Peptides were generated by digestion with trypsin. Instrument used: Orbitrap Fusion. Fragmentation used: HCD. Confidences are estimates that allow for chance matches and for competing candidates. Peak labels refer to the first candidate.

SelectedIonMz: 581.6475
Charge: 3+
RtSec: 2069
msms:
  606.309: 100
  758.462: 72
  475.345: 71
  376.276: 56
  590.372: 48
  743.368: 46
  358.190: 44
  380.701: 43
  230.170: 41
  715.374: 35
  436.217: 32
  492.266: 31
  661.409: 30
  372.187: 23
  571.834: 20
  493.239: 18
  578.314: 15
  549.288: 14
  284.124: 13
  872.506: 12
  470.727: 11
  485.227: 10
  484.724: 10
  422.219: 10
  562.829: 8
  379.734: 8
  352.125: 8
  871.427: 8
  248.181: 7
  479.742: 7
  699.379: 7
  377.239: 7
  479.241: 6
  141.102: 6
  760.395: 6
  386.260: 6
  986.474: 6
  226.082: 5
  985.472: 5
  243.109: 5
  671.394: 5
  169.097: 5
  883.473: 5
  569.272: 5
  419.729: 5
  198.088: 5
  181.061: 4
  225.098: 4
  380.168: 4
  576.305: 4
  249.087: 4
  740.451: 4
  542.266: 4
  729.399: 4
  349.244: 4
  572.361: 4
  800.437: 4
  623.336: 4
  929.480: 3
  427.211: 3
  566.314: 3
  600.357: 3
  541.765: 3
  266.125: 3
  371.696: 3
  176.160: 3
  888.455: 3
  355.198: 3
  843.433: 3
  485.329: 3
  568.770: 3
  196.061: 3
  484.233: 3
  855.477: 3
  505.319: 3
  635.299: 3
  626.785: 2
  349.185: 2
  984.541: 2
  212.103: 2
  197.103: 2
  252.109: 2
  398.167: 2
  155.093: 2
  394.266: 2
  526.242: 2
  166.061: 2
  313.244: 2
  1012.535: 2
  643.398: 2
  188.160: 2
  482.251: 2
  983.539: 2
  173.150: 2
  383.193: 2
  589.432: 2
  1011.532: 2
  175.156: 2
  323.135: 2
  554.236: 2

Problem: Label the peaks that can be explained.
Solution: 376.28 [y1 +K(+229.16)] | 475.35 [y2 +V] | 590.37 [y3 +D] | 661.41 [y4 +A] | 758.46 [y5 +P] | 379.73 [y5(2+)] | 872.51 [y6 +N] | 377.24 [b1 +(+229.16)-F] | 492.27 [b2 +D] | 549.29 [b3 +G] | 606.31 [b4 +G] | 743.37 [b5 +H] | 372.19 [b5(2+)] | 871.43 [b6 +Q] | 436.22 [b6(2+)] | 985.47 [b7 +N] | 493.24 [b7(2+)] | 541.77 [b8(2+) +P] | 572.36 [y3-18] | 643.40 [y4-18] | 740.45 [y5-18] | 855.48 [y6-17] | 983.54 [y7-17] | 427.21 [b6-18(2+)] | 484.23 [b7-18(2+)] | 484.72 [b7-17(2+)] | 568.77 [b9-17(2+)] | 349.24 [a1] | 578.31 [a4] | 715.37 [a5] | 843.43 [a6] | 141.10 [internal PA-28] | 169.10 [internal PA] | 212.10 [internal NP] | 243.11 [internal QN] | 252.11 [internal GGH] | 266.13 [internal HQ] | 284.12 [internal PAD] | 380.17 [internal HQN] | 383.19 [internal PADV] | 398.17 [internal NPAD] | 230.17 [cleaved tag] | 485.23 [b7-17(2+) 13C] | 542.27 [b8(2+) 13C] | 984.54 [y7-17 13C] | 986.47 [b7 13C]

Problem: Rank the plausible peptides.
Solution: (+229.16)-FDGGHQNPADVK(+229.16)
ID confidence: 0.99